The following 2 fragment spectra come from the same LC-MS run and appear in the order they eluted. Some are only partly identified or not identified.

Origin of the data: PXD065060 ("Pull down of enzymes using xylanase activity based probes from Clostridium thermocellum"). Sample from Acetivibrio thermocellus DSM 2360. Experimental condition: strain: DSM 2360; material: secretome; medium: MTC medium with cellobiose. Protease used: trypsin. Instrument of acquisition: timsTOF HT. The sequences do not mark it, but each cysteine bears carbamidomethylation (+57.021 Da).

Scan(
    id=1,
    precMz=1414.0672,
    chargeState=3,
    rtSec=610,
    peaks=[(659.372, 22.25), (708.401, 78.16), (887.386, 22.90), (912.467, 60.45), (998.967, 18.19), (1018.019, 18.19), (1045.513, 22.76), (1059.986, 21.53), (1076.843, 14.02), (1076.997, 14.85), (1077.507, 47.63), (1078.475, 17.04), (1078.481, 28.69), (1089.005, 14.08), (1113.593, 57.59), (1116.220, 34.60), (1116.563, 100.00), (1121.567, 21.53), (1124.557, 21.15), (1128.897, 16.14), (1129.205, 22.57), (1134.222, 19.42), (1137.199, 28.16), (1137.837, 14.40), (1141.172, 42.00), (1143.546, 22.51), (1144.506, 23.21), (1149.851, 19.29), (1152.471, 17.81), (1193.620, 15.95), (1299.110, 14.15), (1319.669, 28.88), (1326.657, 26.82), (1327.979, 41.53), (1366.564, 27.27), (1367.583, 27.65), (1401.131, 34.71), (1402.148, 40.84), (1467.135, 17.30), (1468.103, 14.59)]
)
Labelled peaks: -
Possible sequences: no reliable match

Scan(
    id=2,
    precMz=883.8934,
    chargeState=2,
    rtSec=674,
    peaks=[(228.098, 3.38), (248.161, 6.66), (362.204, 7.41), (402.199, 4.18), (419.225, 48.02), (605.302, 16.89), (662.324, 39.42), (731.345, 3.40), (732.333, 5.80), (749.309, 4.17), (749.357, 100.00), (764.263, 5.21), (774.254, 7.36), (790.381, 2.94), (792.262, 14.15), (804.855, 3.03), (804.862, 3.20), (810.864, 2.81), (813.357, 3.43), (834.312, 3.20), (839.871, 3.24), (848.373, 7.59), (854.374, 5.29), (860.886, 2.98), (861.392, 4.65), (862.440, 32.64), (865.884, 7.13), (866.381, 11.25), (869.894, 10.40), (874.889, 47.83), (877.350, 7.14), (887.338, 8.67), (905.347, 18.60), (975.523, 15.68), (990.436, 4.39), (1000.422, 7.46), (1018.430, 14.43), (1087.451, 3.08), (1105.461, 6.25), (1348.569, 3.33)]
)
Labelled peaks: -
Possible sequences: unknown